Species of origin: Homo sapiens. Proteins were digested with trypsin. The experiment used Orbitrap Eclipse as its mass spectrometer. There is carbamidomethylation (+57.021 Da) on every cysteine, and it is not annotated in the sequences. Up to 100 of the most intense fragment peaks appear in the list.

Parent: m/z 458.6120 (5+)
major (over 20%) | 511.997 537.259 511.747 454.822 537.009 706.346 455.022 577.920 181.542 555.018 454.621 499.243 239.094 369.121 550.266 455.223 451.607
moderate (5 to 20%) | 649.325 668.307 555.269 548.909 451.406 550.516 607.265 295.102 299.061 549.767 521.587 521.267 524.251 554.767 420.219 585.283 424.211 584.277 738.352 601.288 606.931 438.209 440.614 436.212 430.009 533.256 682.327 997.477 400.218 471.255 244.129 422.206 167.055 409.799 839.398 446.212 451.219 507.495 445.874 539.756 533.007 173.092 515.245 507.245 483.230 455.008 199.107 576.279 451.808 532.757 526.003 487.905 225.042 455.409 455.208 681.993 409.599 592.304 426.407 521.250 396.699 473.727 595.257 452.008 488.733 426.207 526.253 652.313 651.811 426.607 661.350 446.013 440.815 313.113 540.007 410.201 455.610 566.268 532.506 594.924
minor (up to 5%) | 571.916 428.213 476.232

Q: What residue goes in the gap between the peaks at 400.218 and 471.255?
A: Difference 71.037, in line with alanine (A) (residue mass 71.037).

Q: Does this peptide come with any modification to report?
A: No, nothing to report.

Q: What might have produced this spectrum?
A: {"AKAEASSGDHPTDTEMKEEQK": "99%"}

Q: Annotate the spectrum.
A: 396.699 -> y6^2; 400.218 -> b4; 445.874 -> y11^3; 446.212 -> y11^3 M+1; 455.008 -> precursor-H2O^5; 455.208 -> precursor-NH3^5; 455.409 -> precursor-NH3^5 M+1; 455.610 -> precursor-NH3^5 M+2; 471.255 -> b5; 511.747 -> y8^2; 515.245 -> y4-H2O; 533.256 -> y4; 548.909 -> y14^3; 577.920 -> y15^3; 606.931 -> y16^3; 607.265 -> y16^3 M+1; 661.350 -> y5; 668.307 -> y11^2

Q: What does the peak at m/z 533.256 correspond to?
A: It is y4 at m/z 533.256: the last 4 residues (EEQK), charge 1+.

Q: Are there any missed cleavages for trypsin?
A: After K2 and K17; 2 in total.

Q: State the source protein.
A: Peptidyl-prolyl cis-trans isomerase FKBP4 (FKBP4, Q02790), residues 425 to 445.